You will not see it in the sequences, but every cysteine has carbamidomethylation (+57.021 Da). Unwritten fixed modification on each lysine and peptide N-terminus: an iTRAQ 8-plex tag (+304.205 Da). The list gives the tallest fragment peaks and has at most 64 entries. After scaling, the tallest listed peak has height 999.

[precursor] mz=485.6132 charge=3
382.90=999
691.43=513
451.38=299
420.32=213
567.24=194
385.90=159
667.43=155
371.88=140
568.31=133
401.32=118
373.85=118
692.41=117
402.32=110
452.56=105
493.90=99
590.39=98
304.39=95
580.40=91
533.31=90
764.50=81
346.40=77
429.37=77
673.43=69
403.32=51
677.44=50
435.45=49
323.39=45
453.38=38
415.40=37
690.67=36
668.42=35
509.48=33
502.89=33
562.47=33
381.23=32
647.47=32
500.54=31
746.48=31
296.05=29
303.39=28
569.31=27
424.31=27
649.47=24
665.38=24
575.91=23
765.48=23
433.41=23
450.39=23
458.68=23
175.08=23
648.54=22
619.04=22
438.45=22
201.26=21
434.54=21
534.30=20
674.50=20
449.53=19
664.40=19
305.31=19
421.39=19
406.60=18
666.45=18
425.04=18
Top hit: DIGTPSEK
Confidence: possible, 50%
Not ruled out: DLGTPSEK (possible, 50%)
Explained peaks for the leading candidate: 382.90 y4++, 691.43 b4, 451.38 y1, 420.32 b1, 385.90 b5-H2O++, 667.43 y3, 373.85 y4-H2O++, 692.41 b4 isotope, 452.56 y1 isotope, 493.90 b7-H2O++, 590.39 b3, 580.40 y2, 533.31 b2, 764.50 y4, 673.43 b4-H2O, 668.42 y3 isotope, 649.47 y3-H2O, 765.48 y4 isotope, 534.30 b2 isotope, 674.50 b4-H2O isotope, 421.39 b1 isotope

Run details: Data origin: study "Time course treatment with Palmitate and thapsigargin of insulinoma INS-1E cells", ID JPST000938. Taxon: Rattus rattus. The sample: material: INS-1E insulinoma cells; strain: INS-1E. Protease: trypsin. The peptide ions were fragmented by CID; the mass spectrometer was LTQ Orbitrap Velos. Expect fragment mass errors of up to 0.5 m/z.